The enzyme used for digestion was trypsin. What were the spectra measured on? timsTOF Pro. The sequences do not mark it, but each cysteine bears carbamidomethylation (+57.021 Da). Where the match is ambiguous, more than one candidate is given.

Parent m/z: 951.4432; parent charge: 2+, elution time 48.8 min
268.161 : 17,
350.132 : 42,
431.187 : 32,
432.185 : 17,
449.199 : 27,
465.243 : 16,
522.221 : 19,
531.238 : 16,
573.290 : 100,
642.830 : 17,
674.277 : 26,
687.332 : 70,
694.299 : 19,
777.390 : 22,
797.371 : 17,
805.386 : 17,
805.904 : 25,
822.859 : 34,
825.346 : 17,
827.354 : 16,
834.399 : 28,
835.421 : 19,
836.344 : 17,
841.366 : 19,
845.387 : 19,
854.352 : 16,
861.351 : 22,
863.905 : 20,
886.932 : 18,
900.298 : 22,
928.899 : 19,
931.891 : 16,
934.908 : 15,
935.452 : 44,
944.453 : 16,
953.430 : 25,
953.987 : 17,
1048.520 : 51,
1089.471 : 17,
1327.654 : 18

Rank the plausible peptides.
EYGVQNYLTFNPTNNK
Probability: 99%
Competing matches: none in contention

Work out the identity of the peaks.
573.290 [y5]; 687.332 [y6]; 834.399 [y7]; 935.452 [y8]; 1048.520 [y9]; 805.386 [y14²⁺]; 886.932 [y15²⁺]; 350.132 [b3]; 449.199 [b4]; 854.352 [b7]; 431.187 [b4-H2O]; 674.277 [b6-NH3]; 836.344 [b7-H2O]